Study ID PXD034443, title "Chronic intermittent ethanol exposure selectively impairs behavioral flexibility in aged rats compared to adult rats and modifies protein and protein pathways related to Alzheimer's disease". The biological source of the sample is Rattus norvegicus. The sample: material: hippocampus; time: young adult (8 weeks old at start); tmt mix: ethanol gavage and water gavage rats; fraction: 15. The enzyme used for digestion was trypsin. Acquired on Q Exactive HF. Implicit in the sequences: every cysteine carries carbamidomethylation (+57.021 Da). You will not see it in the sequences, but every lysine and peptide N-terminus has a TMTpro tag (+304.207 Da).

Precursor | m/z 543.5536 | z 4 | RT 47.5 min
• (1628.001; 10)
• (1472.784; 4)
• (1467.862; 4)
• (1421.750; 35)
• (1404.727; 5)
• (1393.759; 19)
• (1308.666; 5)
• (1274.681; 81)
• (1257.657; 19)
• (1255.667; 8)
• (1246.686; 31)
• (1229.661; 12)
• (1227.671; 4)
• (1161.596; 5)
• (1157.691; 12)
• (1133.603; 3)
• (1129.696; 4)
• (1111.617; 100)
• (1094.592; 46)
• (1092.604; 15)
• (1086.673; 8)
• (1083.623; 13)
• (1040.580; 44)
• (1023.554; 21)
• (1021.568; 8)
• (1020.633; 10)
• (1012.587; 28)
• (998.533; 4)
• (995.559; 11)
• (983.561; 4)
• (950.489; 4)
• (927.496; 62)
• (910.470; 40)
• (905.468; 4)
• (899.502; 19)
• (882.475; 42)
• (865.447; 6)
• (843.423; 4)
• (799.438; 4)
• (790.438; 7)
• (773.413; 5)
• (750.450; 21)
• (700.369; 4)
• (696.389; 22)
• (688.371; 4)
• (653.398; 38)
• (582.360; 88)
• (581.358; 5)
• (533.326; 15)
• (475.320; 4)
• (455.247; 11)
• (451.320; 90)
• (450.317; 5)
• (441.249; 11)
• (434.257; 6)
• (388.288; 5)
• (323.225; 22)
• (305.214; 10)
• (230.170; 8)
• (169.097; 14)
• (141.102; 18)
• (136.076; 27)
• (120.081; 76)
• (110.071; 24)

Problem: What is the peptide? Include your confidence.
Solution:
1) QVSNGHIAYFPAMK - confident, 99%

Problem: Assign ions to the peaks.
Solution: imm H = 110.071, imm F = 120.081, imm Y = 136.076, internal PA-28 = 141.102, internal PA = 169.097, tag ion = 305.214, y1 = 451.320, b6-18^2+ = 455.247, y2 = 582.360, y3 = 653.398, y4 = 750.450, b5-17 = 773.413, b5 = 790.438, a6 = 899.502, b6-17 = 910.470, b6 = 927.496, a7 = 1012.587, b7-17 = 1023.554, b7 = 1040.580, a8 = 1083.623, b8-17 = 1094.592, b8 = 1111.617, y8-17 = 1227.671, a9 = 1246.686, b9-17 = 1257.657, b9 = 1274.681, a10 = 1393.759, b10-17 = 1404.727, b10 = 1421.750

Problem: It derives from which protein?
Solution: Nck-associated protein 1 (Nckap1, P55161), residues 799 to 812.

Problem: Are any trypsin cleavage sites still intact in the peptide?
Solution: No missed cleavages.

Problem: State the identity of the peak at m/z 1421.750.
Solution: The annotation at m/z 1421.750 is b10, which stands for the first 10 residues (QVSNGHIAYF), charge 1+.